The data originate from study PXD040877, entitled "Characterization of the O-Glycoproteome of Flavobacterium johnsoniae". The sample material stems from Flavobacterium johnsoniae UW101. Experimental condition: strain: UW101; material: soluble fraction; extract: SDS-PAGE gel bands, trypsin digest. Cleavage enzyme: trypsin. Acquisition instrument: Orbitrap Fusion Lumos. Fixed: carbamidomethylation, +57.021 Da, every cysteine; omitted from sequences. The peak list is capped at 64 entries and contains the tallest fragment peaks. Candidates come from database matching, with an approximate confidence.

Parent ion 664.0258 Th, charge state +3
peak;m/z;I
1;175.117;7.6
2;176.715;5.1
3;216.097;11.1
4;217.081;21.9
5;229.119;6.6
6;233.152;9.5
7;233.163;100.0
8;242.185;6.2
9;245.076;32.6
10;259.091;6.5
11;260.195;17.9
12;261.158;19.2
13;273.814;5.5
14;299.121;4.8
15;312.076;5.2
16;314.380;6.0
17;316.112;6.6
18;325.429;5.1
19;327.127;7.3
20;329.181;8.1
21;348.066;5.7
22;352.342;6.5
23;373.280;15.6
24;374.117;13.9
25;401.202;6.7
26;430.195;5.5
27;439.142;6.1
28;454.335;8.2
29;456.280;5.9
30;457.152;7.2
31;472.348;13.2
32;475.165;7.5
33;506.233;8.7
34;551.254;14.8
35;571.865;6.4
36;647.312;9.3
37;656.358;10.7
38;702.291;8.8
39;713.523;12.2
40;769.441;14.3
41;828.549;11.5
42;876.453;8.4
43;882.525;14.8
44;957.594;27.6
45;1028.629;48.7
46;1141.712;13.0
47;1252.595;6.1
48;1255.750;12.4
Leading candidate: FLDEETNLAEDLKVILK
Est. probability: 99%
Chemical formula: C90H148N20O30
Mass error: -5.7 ppm
Explained intensity: 68%
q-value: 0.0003
Protein match: Lycopene beta and epsilon cyclase (Fjoh_0926, A5FLG7)
Taxon: Flavobacterium johnsoniae
Observed mass: 1989.056 Da
Explained peaks: a2 = 233.16, y9 = 1028.63, int. DE = 245.08, y8 = 957.59, int. DE-CO = 217.08, b2 = 261.16, y2 = 260.20, y3 = 373.28, int. DEE = 374.12, y4 = 472.35, y10 = 1141.71, y11 = 1255.75, y6 = 713.52, y7 = 828.55, int. TN = 216.10, y4-H2O = 454.34, int. TNL = 329.18, int. DEET = 475.17, int. LD = 229.12, int. AED = 316.11, int. EE = 259.09, y2-H2O = 242.19, int. DLKV = 456.28